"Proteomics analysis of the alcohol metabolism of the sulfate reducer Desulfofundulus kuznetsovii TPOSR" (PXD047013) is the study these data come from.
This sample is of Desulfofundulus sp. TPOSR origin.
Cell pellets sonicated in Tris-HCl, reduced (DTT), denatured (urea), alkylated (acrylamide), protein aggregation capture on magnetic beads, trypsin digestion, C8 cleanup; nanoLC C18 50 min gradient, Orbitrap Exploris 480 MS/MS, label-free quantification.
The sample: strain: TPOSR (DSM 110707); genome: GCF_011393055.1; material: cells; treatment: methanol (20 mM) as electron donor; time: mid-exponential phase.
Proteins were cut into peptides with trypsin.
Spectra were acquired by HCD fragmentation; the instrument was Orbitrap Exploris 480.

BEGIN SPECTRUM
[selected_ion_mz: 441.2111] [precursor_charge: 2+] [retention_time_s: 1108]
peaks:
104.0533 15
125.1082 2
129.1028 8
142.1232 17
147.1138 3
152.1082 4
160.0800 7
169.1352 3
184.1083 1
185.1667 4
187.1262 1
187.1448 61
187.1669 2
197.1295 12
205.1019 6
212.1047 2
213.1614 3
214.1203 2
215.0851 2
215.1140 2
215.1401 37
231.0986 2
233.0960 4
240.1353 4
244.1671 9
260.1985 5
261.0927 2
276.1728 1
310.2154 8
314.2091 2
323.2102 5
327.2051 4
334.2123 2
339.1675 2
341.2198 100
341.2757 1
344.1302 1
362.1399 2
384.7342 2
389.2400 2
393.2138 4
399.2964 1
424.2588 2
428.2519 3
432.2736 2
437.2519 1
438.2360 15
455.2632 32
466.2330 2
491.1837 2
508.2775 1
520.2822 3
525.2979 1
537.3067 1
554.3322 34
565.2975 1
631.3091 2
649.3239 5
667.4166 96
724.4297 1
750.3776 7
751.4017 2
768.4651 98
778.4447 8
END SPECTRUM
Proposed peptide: MTEMEKL
Certainty: leaning, 80%
Observed mass: 880.408 Da
Peak labels: 260.1985 [y2] | 389.2400 [y3] | 520.2822 [y4] | 649.3239 [y5] | 750.3776 [y6] | 233.0960 [b2] | 362.1399 [b3] | 631.3091 [y5-H2O] | 215.0851 [b2-H2O] | 344.1302 [b3-H2O] | 205.1019 [a2] | 104.0533 [M immonium]